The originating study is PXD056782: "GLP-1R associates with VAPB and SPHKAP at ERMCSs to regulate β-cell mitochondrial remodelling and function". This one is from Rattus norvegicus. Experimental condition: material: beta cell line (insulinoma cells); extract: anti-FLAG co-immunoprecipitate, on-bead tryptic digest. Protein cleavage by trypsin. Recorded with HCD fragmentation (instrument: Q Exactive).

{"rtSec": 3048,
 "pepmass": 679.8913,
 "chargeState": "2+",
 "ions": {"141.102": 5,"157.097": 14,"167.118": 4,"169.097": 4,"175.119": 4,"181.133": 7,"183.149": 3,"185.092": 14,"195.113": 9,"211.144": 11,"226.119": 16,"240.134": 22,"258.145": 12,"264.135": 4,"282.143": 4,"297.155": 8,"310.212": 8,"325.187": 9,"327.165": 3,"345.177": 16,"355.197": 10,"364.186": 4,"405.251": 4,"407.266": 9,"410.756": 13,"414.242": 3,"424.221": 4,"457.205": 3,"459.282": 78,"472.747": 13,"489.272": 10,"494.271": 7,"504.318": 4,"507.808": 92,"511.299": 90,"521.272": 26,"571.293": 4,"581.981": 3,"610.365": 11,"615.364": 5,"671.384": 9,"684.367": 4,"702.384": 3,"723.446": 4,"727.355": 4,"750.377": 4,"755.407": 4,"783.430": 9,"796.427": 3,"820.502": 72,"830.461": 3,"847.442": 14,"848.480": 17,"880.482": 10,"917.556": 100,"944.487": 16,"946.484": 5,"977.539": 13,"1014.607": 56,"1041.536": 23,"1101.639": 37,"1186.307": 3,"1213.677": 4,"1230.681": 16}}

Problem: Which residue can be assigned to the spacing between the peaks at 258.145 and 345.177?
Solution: For a gap of 87.032, the match is serine (S), with residue mass 87.032.

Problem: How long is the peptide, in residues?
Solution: A total of 13 residues.

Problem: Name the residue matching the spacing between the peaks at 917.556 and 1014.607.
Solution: Gap 97.051: proline (P), residue mass 97.053.

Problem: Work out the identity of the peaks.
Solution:
| m/z | ion |
|---|---|
| 175.119 | y1 |
| 414.242 | y4 |
| 511.299 | y5 |
| 610.365 | y6 |
| 723.446 | y7 |
| 820.502 | y8 |
| 410.756 | y8²⁺ |
| 917.556 | y9 |
| 459.282 | y9²⁺ |
| 1014.607 | y10 |
| 507.808 | y10²⁺ |
| 1101.639 | y11 |
| 1230.681 | y12 |
| 258.145 | b2 |
| 345.177 | b3 |
| 848.480 | b8 |
| 494.271 | y5-NH3 |
| 240.134 | b2-H2O |
| 327.165 | b3-H2O |
| 424.221 | b4-H2O |
| 521.272 | b5-H2O |
| 671.384 | prec-NH3²⁺ |
| 141.102 | int. PA-CO |
| 157.097 | int. SP-CO |
| 167.118 | int. PP-CO |
| 169.097 | int. PA |
| 183.149 | int. PL-CO |
| 185.092 | int. SP |
| 195.113 | int. PP |
| 211.144 | int. PL |
| 264.135 | int. SPP-H2O |
| 282.143 | int. SPP |
| 310.212 | int. PLV |
| 405.251 | int. PPPL |
| 407.266 | int. PPLV |
| 504.318 | int. PPPLV |

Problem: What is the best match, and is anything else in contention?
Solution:
  KESPPPLVPPAAR - 0.99

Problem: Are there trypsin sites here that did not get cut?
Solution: n = 1; after K1.

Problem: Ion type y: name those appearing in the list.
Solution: y1, y4, y5, y6, y7, y8, y9, y10, y11 and y12.

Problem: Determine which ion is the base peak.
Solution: Ion: y9. m/z: 917.556. Corresponds to the last 9 residues (PPLVPPAAR), charge 1+.

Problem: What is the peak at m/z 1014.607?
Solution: The annotation at m/z 1014.607 is y10, which stands for the last 10 residues (PPPLVPPAAR), charge 1+.